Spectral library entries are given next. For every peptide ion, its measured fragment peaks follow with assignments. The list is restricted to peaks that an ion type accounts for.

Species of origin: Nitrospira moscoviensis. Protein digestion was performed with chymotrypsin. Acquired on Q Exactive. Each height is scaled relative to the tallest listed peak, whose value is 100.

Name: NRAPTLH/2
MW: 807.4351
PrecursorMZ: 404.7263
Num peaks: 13
70.066 5 immonium P
74.061 3 immonium T
86.097 29 immonium L/I
110.072 56 immonium H
156.077 100 y1
254.126 5 b2-NH3
269.161 4 y2
271.153 6 b2
342.188 4 b3
522.279 4 b5-H2O
540.286 11 b5
625.380 18 a6
653.371 6 b6
Conf.: 0.90

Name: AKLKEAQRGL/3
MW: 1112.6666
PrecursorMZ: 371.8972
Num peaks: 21
84.045 4 immonium E-H2O
84.082 100 immonium K-NH3
86.097 26 immonium L/I
101.108 4 immonium K
102.055 4 immonium E
183.113 6 b2-NH3
200.140 9 b2
313.223 4 b3
328.200 3 y3-NH3
345.226 7 y3
392.721 8 y7-NH3++
401.233 24 y7++
456.256 6 y4-NH3
457.776 13 y8++
473.285 17 y4
521.821 7 y9++
544.321 43 y5
655.353 10 y6-H2O
673.364 69 y6
801.458 19 y7
914.545 5 y8
Conf.: 0.99

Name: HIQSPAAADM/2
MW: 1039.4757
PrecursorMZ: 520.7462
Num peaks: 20
84.045 21 immonium Q-NH3
86.097 86 immonium L/I
88.040 9 immonium D
101.072 9 immonium Q
104.053 42 immonium M
110.072 38 immonium H
150.059 100 y1
223.156 22 a2
240.135 12 int(PAA)
247.075 10 y2-H2O
251.151 29 b2
258.109 13 int(AAD)
265.086 49 y2
282.151 12 b5++
361.199 27 b3-H2O
379.209 10 b3
448.230 16 b4-H2O
466.242 24 b4
634.332 38 b6
705.369 20 b7
Conf.: 0.99